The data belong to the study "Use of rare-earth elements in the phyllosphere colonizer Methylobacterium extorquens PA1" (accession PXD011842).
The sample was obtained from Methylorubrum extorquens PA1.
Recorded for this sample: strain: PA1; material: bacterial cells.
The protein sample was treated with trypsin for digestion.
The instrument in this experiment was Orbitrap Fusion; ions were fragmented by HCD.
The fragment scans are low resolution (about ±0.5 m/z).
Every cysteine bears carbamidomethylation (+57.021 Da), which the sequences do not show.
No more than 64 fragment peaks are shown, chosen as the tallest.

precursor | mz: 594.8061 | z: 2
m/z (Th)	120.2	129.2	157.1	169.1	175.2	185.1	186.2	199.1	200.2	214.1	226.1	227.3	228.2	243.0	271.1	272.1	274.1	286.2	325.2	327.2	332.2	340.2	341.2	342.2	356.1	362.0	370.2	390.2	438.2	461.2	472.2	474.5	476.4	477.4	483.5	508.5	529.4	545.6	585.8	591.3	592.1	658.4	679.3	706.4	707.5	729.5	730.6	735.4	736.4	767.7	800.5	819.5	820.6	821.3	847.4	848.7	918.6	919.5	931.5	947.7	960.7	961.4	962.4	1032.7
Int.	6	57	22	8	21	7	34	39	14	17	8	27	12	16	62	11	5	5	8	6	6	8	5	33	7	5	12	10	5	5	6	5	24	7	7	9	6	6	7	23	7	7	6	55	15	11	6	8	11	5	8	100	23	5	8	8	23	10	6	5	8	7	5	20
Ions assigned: y1 175.2; y2 274.1; y4 476.4; y5 591.3; y6 706.4; y7 819.5; y8 918.6; y9 1032.7; b2 157.1; b3 271.1; b4 370.2; b5 483.5; y3-H2O 327.2; a2 129.2; a3 243.0; a4 342.2; parent-H2O^2 585.8; y4 isotope 477.4; y5 isotope 592.1; y6 isotope 707.5; y7 isotope 820.6; y8 isotope 919.5
Proposed peptide: GVNVLDDMAVR
How sure: 0.99
Lower-ranked matches: n/a
Molecular formula: C49H85N15O17S; Bond coverage: 8 of 10; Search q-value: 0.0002; Measured neutral mass: 1187.598 Da